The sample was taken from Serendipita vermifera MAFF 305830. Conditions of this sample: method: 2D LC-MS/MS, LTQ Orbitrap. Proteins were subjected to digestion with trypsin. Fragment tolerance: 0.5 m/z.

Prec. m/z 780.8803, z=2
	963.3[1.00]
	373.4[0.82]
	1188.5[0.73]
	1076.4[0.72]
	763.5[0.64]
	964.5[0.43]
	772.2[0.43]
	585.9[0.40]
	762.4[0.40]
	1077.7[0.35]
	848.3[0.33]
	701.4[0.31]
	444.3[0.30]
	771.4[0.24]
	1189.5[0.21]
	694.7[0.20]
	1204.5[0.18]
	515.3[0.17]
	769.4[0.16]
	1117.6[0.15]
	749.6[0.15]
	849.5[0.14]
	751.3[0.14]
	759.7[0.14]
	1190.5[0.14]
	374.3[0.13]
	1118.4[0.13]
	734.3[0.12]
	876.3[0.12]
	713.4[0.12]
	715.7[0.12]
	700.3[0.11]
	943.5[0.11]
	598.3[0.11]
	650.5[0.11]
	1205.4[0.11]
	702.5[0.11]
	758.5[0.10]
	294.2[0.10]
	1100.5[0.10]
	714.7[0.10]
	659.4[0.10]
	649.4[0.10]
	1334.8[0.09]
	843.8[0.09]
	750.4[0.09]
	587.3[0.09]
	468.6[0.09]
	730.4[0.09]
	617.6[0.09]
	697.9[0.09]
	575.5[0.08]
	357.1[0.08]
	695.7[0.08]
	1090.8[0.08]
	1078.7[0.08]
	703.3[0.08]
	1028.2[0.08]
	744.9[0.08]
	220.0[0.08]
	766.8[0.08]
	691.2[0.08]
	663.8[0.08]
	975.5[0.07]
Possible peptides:
  VGAEQIDFDAAAPEK [confident, 99%]
Mass error: -0.5 ppm | Bond coverage: 9 of 14 | Source protein: Guanine nucleotide-binding protein subunit beta-like protein (M408DRAFT_331939, A0A0C3AHS6)
Annotated peaks: 963.3: y9+, 373.4: y3+, 1188.5: b12+, 1076.4: y10+, 964.5: y9+ isotope, 772.2: precursor-H2O++, 848.3: y8+, 701.4: y7+, 444.3: y4+, 1189.5: b12+ isotope, 1204.5: y11+, 515.3: y5+, 1117.6: b11+, 374.3: y3+ isotope, 713.4: b7+, 598.3: b6+, 1205.4: y11+ isotope, 702.5: y7+ isotope, 1100.5: b11-NH3+, 357.1: b4+, 1028.2: b10-H2O+, 975.5: b9+